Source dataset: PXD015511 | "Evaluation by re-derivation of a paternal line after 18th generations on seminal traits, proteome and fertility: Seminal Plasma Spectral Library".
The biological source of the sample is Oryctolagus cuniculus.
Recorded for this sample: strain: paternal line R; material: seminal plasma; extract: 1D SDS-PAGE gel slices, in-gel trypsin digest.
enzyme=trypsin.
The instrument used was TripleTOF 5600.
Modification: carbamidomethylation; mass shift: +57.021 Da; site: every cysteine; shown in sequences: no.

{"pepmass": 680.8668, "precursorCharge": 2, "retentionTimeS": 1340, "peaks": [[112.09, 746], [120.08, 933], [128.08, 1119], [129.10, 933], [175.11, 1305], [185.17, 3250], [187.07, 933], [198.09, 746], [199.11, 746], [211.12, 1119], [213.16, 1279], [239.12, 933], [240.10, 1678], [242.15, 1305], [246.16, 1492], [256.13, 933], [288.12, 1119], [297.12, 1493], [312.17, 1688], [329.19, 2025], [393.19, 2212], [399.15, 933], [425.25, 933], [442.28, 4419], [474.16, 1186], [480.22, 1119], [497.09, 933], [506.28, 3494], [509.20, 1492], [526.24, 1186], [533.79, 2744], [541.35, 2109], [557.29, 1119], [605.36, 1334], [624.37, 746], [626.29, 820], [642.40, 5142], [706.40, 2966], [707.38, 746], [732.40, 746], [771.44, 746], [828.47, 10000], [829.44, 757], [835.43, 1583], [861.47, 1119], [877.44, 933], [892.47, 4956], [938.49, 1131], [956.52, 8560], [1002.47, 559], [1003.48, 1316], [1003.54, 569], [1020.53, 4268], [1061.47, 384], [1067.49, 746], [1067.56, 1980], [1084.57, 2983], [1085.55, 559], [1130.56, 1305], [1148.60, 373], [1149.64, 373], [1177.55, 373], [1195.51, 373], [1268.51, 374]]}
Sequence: VLQQGETVIM[+15.9949]AR, 0.99
Mods: oxidation on M10; Monoisotopic mass: 1359.7180 Da; Error: +0.7 ppm; Backbone bonds with an ion: 9 of 11; Protein match: Gamma-glutamyltranspeptidase 1 (G1TLQ2); Protein positions: 200-211; Organism: Oryctolagus cuniculus; Precursor neutral mass: 1359.719 Da
Interpreted peaks: 246.16 = y2 +AR, 393.19 = y3 +M[+15.9949], 506.28 = y4 +I, 605.36 = y5 +V, 706.40 = y6 +T, 835.43 = y7 +E, 892.47 = y8 +G, 1020.53 = y9 +Q, 1148.60 = y10 +Q, 213.16 = b2 +VL, 329.19 = y3-CH4SO, 442.28 = y4-CH4SO, 541.35 = y5-CH4SO, 642.40 = y6-CH4SO, 771.44 = y7-CH4SO, 1003.48 = y9-NH3, 1130.56 = y10-H2O, 185.17 = a2, 288.12 = internal-GET